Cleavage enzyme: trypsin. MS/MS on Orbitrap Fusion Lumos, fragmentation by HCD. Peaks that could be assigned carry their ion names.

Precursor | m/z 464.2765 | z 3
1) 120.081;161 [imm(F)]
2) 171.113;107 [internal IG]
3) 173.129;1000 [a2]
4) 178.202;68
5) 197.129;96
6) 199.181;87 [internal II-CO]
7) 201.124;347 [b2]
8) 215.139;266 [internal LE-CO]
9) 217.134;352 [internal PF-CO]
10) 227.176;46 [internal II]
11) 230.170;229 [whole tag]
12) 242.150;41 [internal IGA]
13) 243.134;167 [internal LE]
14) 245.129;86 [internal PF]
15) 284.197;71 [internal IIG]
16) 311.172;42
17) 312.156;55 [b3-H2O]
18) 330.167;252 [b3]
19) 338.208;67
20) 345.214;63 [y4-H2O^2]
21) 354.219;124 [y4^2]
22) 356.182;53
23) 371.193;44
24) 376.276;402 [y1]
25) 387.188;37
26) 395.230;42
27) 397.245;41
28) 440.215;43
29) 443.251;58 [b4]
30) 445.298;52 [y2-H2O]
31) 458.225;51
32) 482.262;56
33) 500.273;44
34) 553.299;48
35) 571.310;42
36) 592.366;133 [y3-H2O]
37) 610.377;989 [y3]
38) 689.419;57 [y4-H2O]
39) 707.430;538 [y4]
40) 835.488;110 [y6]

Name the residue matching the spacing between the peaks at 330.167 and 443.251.
They sit 113.084 apart, and that matches leucine or isoleucine (L/I) (residue mass 113.084).

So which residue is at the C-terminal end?
Residue: lysine (K).

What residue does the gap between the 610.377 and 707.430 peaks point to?
Delta = 97.053; match: proline (P) (residue mass 97.053).

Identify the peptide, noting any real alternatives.
SLEIIGAPFSK(tmt)
Reliability: 0.99